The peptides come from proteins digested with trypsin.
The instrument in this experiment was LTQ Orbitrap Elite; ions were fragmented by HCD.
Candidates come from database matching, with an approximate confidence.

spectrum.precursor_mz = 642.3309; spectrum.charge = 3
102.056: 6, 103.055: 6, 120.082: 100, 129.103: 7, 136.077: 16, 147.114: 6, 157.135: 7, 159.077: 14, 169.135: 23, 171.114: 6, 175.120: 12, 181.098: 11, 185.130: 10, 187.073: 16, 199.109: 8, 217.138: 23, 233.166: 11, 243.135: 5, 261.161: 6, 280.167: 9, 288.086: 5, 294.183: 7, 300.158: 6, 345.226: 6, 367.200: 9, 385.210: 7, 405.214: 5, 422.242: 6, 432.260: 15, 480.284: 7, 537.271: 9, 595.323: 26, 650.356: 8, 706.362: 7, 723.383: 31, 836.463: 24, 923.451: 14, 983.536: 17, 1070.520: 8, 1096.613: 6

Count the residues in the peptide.
Residue count: 17.

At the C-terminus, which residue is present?
Arginine, i.e. R.

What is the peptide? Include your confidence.
DALEDDGLLFLQYSGLR
Conf.: near certain, 99%
Also possible: n/a

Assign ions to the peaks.
Imm-F at 120.082, y6 at 723.383, y5 at 595.323, y7 at 836.463, y8 at 983.536, b2 at 187.073, Imm-Y at 136.077, y4 at 432.260, a2 at 159.077, y1 at 175.120, int. LF-CO at 233.166, int. AL at 185.130, int. AL-CO at 157.135, y6-NH3 at 706.362, Imm-E at 102.056, y3 at 345.226, b3 at 300.158, int. GL at 171.114, int. LF at 261.161, y9 at 1096.613, int. LQY at 405.214, int. DDG at 288.086, int. LE at 243.135
Likely also present: IMPTVSILFSGEIDQFK (3+), giving y1 at 147.114, y2 at 294.183, y3 at 422.242, y4 at 537.271, y5 at 650.356, y8 at 923.451, y9 at 1070.520